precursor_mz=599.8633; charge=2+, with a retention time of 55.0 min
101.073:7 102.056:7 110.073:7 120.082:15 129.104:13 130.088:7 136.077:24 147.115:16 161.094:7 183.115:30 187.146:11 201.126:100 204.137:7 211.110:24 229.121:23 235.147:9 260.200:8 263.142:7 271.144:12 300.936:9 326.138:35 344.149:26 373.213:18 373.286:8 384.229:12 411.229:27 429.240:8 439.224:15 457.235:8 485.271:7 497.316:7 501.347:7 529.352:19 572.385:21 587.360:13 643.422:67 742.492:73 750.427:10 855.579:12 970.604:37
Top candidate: EVDIVAAQLLK
Estimated probability: 99%
Formula: C54H95N13O17
Theoretical neutral mass: 1197.6969 Da
Intensity explained: 71%
Bond coverage: 9 of 10
Organism: Leuconostoc gelidum
Observed mass: 1197.712 Da
Identified fragments:
ion	m/z
Q immonium	101.073
a1	102.056
y1-H2O	129.104
y1-NH3	130.088
y1	147.115
a2	201.126
b2-H2O	211.110
b2	229.121
y2	260.200
internal AAQ	271.144
b3-H2O	326.138
b3	344.149
y3	373.286
internal AAQL	384.229
a4	429.240
b4-H2O	439.224
b4	457.235
y4	501.347
y5	572.385
y6	643.422
y7	742.492
y8	855.579
y9	970.604

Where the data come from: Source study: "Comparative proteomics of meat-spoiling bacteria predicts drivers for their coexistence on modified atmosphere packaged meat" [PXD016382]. Protease for the digest: trypsin. Spectra were acquired by HCD fragmentation; the instrument was Q Exactive HF-X.